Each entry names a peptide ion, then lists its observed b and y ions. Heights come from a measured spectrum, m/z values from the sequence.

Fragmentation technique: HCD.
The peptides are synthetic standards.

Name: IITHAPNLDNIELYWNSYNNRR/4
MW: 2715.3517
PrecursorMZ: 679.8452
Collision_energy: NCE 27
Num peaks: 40
175.119 2 y1
187.107 1 y4^3
227.175 8 b2
328.223 1 b3
374.211 5 b7^2
405.204 1 y6^2
424.867 1 y9^3
430.753 3 b8^2
462.226 5 y7^2
465.282 3 b4
488.267 10 b9^2
536.319 11 b5
543.271 2 y12^3
545.288 14 b10^2
555.265 14 y8^2
559.306 1 y4
581.285 1 y13^3
601.830 6 b11^2
633.372 1 b6
636.797 34 y9^2
666.351 2 b12^2
693.339 49 y10^2
727.687 1 y17^3
747.415 17 b7
751.366 1 y18^3
757.860 100 y11^2
797.053 1 y19^3
814.402 17 y12^2
830.735 4 y20^3
860.499 5 b8
868.430 3 y21^3
871.424 22 y13^2
928.937 14 y14^2
975.526 7 b9
985.479 2 y15^2
1089.569 15 b10
1091.027 3 y17^2
1126.546 1 y18^2
1202.653 1 b11
1331.695 1 b12

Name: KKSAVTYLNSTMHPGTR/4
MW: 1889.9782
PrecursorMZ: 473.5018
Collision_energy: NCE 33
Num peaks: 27
129.102 100 b2^2
175.119 42 y1
215.624 5 y4^2
257.197 5 b2
276.167 2 y2
284.154 8 y5^2
308.195 2 b6^2
333.188 6 y3
349.674 6 y6^2
389.727 3 b7^2
400.198 7 y7^2
415.266 3 b4
426.208 3 y11^3
430.241 67 y4
443.714 19 y8^2
500.735 33 y9^2
514.335 8 b5
557.277 16 y10^2
567.300 22 y5
615.382 7 b6
638.809 5 y11^2
689.333 3 y12^2
698.340 10 y6
778.446 7 b7
799.388 7 y7
886.420 6 y8
1000.463 3 y9

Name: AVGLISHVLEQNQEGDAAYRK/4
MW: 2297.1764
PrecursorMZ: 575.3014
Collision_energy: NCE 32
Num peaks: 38
147.113 4 y1
171.113 77 b2
228.134 17 b3
269.161 2 y4^2
303.214 4 y2
304.679 16 y5^2
341.218 4 b4
362.193 6 y6^2
390.704 13 y7^2
455.225 7 y8^2
466.277 11 y3
519.254 5 y9^2
537.314 17 y4
576.276 15 y10^2
586.624 7 y15^3
608.352 42 y5
615.634 19 y16^3
640.305 7 y11^2
653.329 17 y17^3
678.393 4 b7
691.024 6 y18^3
704.826 11 y12^2
710.031 100 y19^3
723.378 13 y6
743.054 4 y20^3
761.368 26 y13^2
777.462 2 b8
780.400 80 y7
810.902 20 y14^2
879.432 15 y15^2
909.442 53 y8
922.948 27 y16^2
979.490 10 y17^2
1037.501 13 y9
1064.543 2 y19^2
1151.544 7 y10
1408.645 1 y12
1521.729 3 y13

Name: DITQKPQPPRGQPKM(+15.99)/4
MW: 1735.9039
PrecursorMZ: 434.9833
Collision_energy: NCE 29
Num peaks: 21
166.053 10 y1
229.118 11 b2
294.148 1 y2
309.501 1 y8^3
330.166 1 b3
384.538 1 y10^3
391.201 2 y3
406.219 1 b7^2
415.221 2 y7^2
427.236 7 y11^3
454.745 1 b8^2
463.747 14 y8^2
469.922 4 y12^3
503.605 100 y13^3
519.260 2 y4
527.777 1 y9^2
541.300 1 y14^3
576.303 42 y10^2
640.351 27 y11^2
704.380 1 y12^2
926.488 6 y8

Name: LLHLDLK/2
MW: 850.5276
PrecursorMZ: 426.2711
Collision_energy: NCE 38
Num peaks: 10
147.113 69 y1
260.197 100 y2
313.187 38 y5^2
364.234 52 b3
369.729 15 y6^2
375.224 20 y3
488.308 38 y4
592.345 28 b5
625.367 54 y5
738.451 16 y6

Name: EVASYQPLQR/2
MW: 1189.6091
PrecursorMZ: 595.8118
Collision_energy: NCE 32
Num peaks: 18
175.119 9 y1
229.118 21 b2
300.155 4 b3
303.178 6 y2
321.190 1 y5^2
387.187 2 b4
402.722 1 y6^2
416.262 3 y3
446.238 1 y7^2
481.756 1 y8^2
513.314 100 y4
550.251 1 b5
641.373 35 y5
678.309 1 b6
804.436 32 y6
891.468 43 y7
962.505 69 y8
1061.574 1 y9

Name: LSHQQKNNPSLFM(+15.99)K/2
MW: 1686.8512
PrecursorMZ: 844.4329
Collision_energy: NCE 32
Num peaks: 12
147.113 25 y1
294.148 58 y2
338.182 97 b3
441.217 100 y3
466.241 57 b4
594.299 50 b5
722.394 42 b6
738.385 48 y6
744.375 96 y12^2
787.891 34 y13^2
950.480 60 b8
966.471 31 y8

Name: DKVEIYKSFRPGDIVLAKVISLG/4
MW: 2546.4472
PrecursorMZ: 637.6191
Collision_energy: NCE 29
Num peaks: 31
189.123 34 y2
244.129 15 b2
276.155 11 y3
343.198 11 b3
389.239 5 y4
400.766 7 y8^2
472.240 12 b4
512.600 44 b13^3
550.295 37 b14^3
583.317 30 b15^3
585.324 15 b5
616.403 13 y6
621.012 15 b16^3
644.691 12 b17^3
687.440 49 y7
710.883 5 b12^2
720.412 22 b19^3
735.760 9 y20^3
748.388 14 b6
758.107 24 b20^3
768.396 45 b13^2
787.118 57 b21^3
800.524 51 y8
811.481 9 y22^3
824.938 100 b14^2
836.493 22 y16^2
874.473 80 b15^2
900.541 8 y17^2
931.015 17 b16^2
966.533 35 b17^2
1030.581 12 b18^2

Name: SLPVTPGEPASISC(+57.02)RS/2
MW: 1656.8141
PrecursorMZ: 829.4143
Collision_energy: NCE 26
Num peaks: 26
201.123 4 b2
298.176 43 b3
397.245 5 b4
422.182 1 y3
439.213 1 y8^2
498.292 10 b5
509.214 4 y4
580.772 24 y11^2
622.298 3 y5
631.296 27 y12^2
652.366 1 b7
709.330 2 y6
729.356 100 y14^2
776.893 1 b15^2
780.367 1 y7
781.409 3 b8
785.898 2 y15^2
877.420 21 y8
949.499 1 b10
1006.462 2 y9
1063.484 3 y10
1149.615 1 b12
1160.536 75 y11
1261.584 15 y12
1360.653 2 y13
1457.705 4 y14